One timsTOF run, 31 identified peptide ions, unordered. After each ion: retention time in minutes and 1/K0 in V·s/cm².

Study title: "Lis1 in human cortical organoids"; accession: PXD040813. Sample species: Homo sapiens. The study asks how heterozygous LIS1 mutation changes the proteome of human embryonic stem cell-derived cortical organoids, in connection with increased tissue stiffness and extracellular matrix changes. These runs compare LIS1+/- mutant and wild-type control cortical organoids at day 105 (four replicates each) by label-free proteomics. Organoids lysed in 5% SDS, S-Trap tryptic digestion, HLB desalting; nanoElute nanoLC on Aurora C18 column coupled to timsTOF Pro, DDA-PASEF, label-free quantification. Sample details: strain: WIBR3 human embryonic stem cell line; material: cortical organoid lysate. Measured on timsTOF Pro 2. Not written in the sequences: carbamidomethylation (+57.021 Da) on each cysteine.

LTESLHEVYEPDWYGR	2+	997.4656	52.9	1.156
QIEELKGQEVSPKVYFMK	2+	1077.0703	46.9	1.191
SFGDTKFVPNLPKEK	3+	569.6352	41.0	0.838
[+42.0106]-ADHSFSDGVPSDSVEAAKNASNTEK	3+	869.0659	38.7	1.023
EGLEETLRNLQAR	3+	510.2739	48.1	0.767
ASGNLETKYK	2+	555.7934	6.4	0.876
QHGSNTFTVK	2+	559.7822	7.4	0.849
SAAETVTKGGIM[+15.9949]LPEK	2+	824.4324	32.8	1.047
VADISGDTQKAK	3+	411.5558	7.6	0.731
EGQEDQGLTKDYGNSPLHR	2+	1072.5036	26.3	1.156
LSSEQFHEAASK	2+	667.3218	13.2	0.937
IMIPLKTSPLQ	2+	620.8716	57.4	0.923
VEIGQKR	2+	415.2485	3.6	0.748
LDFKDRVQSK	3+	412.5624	13.6	0.683
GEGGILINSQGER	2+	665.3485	27.6	0.912
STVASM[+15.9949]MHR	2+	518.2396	4.2	0.836
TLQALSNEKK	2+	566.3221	8.4	0.891
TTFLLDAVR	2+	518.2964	53.9	0.820
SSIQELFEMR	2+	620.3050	61.6	0.890
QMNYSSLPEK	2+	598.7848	25.4	0.874
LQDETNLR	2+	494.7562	13.4	0.829
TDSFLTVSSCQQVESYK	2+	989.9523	49.5	1.101
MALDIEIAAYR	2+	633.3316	61.3	0.898
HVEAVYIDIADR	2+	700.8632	43.7	0.955
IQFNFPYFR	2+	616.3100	70.1	0.876
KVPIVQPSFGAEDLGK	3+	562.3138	48.4	0.795
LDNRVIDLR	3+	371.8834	31.2	0.704
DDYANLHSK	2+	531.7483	9.0	0.825
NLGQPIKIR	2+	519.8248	23.4	0.855
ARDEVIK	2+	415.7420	3.7	0.789
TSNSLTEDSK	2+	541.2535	4.3	0.811